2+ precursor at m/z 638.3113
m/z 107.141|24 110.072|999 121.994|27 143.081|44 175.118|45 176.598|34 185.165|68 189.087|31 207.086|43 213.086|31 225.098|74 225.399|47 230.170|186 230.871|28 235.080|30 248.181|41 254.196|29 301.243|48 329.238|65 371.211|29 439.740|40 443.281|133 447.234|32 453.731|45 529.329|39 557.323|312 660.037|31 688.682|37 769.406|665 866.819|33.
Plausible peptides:
  [TMT6plex]-VNNPDHSTY [high]
Modified residues: a TMT 6/10/11-plex tag on the N-terminus; Monoisotopic mass: 1274.6094 Da; Precursor error: -1.1 ppm; Intensity explained: 81%; Bonds covered: 5 of 8; Protein's organism: Homo sapiens; Peptide ends: one end was not made by the enzyme
What each peak is: {"329.24": "b1", "443.28": "b2", "557.32": "b3", "769.41": "b5", "453.73": "b6^2", "301.24": "a1", "529.33": "a3", "189.09": "ST internal", "207.09": "HS-H2O internal", "213.09": "PD internal", "225.10": "HS internal", "110.07": "Imm-H", "230.17": "intact tag"}

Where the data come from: Organism: Homo sapiens. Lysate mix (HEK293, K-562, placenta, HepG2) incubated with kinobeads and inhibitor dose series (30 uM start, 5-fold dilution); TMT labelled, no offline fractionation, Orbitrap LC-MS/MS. Recorded for this sample: material: lysate mix of HEK293, K-562, HepG2 cells and placenta; method: kinobeads pull-down, TMT labelled. Peptides were generated by digestion with trypsin.